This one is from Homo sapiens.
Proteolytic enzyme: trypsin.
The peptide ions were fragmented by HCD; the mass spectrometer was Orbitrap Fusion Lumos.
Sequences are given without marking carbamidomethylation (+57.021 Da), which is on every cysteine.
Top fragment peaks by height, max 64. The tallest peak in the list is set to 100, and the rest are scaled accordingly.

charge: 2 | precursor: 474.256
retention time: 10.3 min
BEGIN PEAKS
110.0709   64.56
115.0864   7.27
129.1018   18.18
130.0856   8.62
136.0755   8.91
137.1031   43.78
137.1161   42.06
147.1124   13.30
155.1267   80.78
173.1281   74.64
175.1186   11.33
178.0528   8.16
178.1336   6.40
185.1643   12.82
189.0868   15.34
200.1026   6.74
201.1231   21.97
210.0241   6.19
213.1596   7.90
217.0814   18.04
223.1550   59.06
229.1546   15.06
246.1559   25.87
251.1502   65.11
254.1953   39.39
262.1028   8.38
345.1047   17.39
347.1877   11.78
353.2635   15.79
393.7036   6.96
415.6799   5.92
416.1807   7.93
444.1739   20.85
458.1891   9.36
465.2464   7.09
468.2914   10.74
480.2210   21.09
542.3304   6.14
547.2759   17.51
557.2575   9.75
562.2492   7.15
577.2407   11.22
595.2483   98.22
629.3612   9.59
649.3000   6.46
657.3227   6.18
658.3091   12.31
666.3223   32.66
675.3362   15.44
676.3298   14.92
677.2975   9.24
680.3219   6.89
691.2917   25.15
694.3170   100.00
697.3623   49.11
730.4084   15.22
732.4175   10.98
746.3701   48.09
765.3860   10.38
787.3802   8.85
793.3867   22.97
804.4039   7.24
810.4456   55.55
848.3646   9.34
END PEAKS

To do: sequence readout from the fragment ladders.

Precursor: m/z 474.256; charge: 2+; neutral mass: 946.497 Da.

The y ladder begins at 19.018 (water plus a proton) and is read from the C-terminus:
y1 155.1267: +136.1089 = K(+8.01)
y2 254.1953: +99.0686 = V
y3 353.2635: +99.0682 = V
y4 468.2914: +115.0279 = D
y6 697.3623: +229.0709 = a gap consistent with D + N
y7 810.4456: +113.0833 = L/I
Final y -> MH+: 137.06 = H

b series, read from the N-terminus, beginning at a proton (1.007):
b2 251.1502: +250.1429 = a gap consistent with H + L/I
b4 480.2210: +229.0708 = a gap consistent with D + N
b5 595.2483: +115.0273 = D
b6 694.3170: +99.0687 = V
b7 793.3867: +99.0697 = V
Spacing between the final b ion and MH+ minus water: 136.11 = K(+8.01)

Partial sequence: HL{229.0708}DVVK(+8.01). Read L as L or I.

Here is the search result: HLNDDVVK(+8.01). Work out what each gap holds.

229.0708 = ND (calculated 229.070)
Calculated mass 946.496 Da; observed 946.497 Da.

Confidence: 99%
Annotation: 110.07 imm. H | 137.12 y1-H2O | 155.13 y1 | 223.16 a2 | 251.15 b2 | 254.20 y2 | 345.10 int. NDD | 353.26 y3 | 444.17 int. NDDV | 458.19 int. LNDD | 465.25 p-H2O^2+ | 468.29 y4 | 480.22 b4 | 577.24 b5-H2O | 595.25 b5 | 666.32 a6 | 694.32 b6 | 697.36 y6 | 765.39 a7 | 793.39 b7 | 810.45 y7